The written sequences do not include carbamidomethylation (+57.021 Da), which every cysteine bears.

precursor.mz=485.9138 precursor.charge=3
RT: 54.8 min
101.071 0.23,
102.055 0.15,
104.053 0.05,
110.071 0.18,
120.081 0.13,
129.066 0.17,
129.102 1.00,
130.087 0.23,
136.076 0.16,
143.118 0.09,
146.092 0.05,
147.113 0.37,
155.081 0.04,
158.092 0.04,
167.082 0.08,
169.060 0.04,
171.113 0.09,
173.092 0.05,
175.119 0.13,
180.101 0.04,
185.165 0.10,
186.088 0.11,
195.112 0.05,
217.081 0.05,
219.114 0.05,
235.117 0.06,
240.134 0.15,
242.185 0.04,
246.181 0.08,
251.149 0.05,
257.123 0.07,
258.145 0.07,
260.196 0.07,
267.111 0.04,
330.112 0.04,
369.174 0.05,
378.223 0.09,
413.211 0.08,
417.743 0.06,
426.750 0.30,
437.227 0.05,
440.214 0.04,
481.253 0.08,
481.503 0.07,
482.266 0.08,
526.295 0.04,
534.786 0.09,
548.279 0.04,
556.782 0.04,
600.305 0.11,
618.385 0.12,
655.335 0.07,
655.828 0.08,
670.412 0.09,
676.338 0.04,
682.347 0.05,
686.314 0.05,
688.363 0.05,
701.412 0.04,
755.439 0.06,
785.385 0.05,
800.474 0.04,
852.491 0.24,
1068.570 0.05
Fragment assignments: 147.113 -> y1 +K, 260.196 -> y2 +L, 618.385 -> y6, 755.439 -> y7 +H, 378.223 -> y7^2, 852.491 -> y8 +P, 426.750 -> y8^2, 1068.570 -> y10 +SE, 534.786 -> y10^2, 600.305 -> y11^2 +M, 129.066 -> b2 +AG, 257.123 -> b3 +Q, 129.102 -> y1-H2O, 130.087 -> y1-NH3, 242.185 -> y2-H2O, 417.743 -> y8-H2O^2, 482.266 -> y9-H2O^2, 655.335 -> y12-H2O^2, 655.828 -> y12-NH3^2, 101.071 -> a2, 143.118 -> int(GL-CO), 158.092 -> int(GQ-CO), 171.113 -> int(GL), 186.088 -> int(GQ), 217.081 -> int(SE), 235.117 -> int(PH), 240.134 -> int(SGL-H2O), 258.145 -> int(SGL), 102.055 -> imm. E, 104.053 -> imm. M, 110.071 -> imm. H
ID: AGQMSEPHSGLTLK
Match confidence: 0.99
Modifications: none
Formula: C61H102N18O21S
Theoretical neutral mass: 1454.7188 Da
Bonds covered: 8 of 13
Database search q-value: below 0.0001
Organism: Mus musculus
Precursor neutral mass: 1454.720 Da

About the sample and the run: The sample analysed here came from Mus musculus. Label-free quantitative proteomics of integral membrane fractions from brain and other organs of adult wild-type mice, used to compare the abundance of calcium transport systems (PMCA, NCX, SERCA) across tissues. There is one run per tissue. Proteins were digested with trypsin.